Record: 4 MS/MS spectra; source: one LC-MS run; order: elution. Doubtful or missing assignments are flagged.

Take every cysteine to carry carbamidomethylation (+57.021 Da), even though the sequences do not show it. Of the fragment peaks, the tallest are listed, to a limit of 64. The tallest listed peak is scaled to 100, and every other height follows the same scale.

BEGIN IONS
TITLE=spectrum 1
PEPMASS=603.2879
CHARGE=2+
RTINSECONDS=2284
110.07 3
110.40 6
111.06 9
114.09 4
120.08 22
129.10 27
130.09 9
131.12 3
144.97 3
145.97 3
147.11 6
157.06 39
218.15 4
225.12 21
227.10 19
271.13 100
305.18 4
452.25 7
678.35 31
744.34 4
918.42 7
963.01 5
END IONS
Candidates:
1) [+42.0106]-DLQEPEFSAK | 99%
Chemical formula: C53H80N12O20
Precursor neutral mass: 1204.561 Da
Annotated peaks: 147.11 = y1; 218.15 = y2; 305.18 = y3; 452.25 = y4; 678.35 = y6; 271.13 = b2; 129.10 = y1-H2O; 130.09 = y1-NH3; 918.42 = y8-NH3; 227.10 = int(EP); 120.08 = F immonium

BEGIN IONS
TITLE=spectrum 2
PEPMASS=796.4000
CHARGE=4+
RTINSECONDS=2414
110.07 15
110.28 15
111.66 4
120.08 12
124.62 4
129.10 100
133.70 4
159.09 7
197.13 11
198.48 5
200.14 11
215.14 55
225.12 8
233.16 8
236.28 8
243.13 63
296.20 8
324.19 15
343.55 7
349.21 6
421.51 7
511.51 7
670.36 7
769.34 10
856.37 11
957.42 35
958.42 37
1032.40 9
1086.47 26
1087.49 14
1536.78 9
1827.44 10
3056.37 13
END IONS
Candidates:
1) ELVAKTSNLENVKFAWHKETSSEYQSR isolated at M+1 | 20%
2) ELVAKTSNLEN[+0.9840]VKFAWHKETSSEYQSR | 20%
3) ELVAKTSN[+0.9840]LENVKFAWHKETSSEYQSR | 20%
Precursor neutral mass: 3181.571 Da (M+1 peak)
Annotated peaks for the leading candidate: 769.34 = y6; 856.37 = y7; 957.42 = y8; 1086.47 = y9; 243.13 = b2; 225.12 = b2-H2O; 324.19 = b3-H2O; 215.14 = a2; 200.14 = int(AK); 110.07 = H immonium; 120.08 = F immonium; 159.09 = W immonium; 958.42 = y8 13C

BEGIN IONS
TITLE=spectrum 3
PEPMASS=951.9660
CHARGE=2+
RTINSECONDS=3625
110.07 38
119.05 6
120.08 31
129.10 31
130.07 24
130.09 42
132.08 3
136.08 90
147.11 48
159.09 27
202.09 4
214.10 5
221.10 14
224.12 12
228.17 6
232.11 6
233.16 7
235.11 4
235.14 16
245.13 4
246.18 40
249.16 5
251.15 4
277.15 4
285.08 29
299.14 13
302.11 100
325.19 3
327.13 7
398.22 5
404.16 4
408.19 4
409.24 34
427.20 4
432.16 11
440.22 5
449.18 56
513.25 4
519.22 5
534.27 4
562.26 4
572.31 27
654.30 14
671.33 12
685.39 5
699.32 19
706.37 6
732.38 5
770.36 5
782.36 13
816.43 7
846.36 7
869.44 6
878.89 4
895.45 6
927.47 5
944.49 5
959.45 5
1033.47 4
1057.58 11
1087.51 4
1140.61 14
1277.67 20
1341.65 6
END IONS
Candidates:
1) WDFIHM[+15.9949]IQMLYYVK | 99%
Chemical formula: C92H131N19O21S2
Precursor neutral mass: 1901.917 Da
Annotated peaks: 147.11 = y1; 246.18 = y2; 409.24 = y3; 572.31 = y4; 685.39 = y5; 816.43 = y6; 944.49 = y7; 1057.58 = y8; 1341.65 = y10; 671.33 = y10(2+); 302.11 = b2; 449.18 = b3; 562.26 = b4; 699.32 = b5; 846.36 = b6; 959.45 = b7; 1087.51 = b8; 129.10 = y1-H2O; 130.09 = y1-NH3; 228.17 = y2-H2O; 927.47 = y7-NH3; 1140.61 = y9-CH4SO; 1277.67 = y10-CH4SO; 782.36 = b6-CH4SO; 895.45 = b7-CH4SO; 534.27 = a4; 245.13 = int(ML); 249.16 = int(LY-CO); 251.15 = int(IH); 277.15 = int(LY); 299.14 = int(YY-CO); 327.13 = int(YY); 398.22 = int(FIH); 408.19 = int(MLY); 440.22 = int(LYY); 513.25 = int(DFIH); 110.07 = H immonium; 120.08 = F immonium; 136.08 = Y immonium; 159.09 = W immonium

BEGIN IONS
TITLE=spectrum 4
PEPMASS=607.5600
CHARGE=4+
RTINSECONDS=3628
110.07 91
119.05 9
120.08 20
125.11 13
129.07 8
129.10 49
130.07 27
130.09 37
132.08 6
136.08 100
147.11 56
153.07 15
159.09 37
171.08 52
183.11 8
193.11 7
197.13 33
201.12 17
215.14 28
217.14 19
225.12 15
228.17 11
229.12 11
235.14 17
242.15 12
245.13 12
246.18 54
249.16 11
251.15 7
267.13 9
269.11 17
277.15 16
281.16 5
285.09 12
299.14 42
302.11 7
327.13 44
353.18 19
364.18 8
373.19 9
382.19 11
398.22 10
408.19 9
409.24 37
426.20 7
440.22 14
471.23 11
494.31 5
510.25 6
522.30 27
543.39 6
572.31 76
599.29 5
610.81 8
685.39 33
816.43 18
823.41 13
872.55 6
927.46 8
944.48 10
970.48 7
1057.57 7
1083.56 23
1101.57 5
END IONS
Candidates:
1) [+42.0106]-ELQKWDFIHMIQMLYYVK | 90%
Chemical formula: C116H171N25O28S2
Precursor neutral mass: 2426.211 Da
Annotated peaks: 147.11 = y1; 246.18 = y2; 409.24 = y3; 572.31 = y4; 685.39 = y5; 816.43 = y6; 944.48 = y7; 1057.57 = y8; 129.10 = y1-H2O; 130.09 = y1-NH3; 228.17 = y2-H2O; 927.46 = y7-NH3; 267.13 = b2-H2O; 217.14 = int(MI-CO); 242.15 = int(LQ); 245.13 = int(MI); 249.16 = int(LY-CO); 251.15 = int(IH); 269.11 = int(HM); 277.15 = int(LY); 299.14 = int(YY-CO); 302.11 = int(WD); 327.13 = int(YY); 373.19 = int(MIQ); 382.19 = int(IHM); 398.22 = int(FIH); 408.19 = int(MLY); 426.20 = int(YYV); 440.22 = int(LYY); 510.25 = int(HMIQ); 110.07 = H immonium; 120.08 = F immonium; 136.08 = Y immonium; 159.09 = W immonium

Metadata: Material from Homo sapiens was analysed. The digest was prepared with trypsin. Ions fragmented via HCD.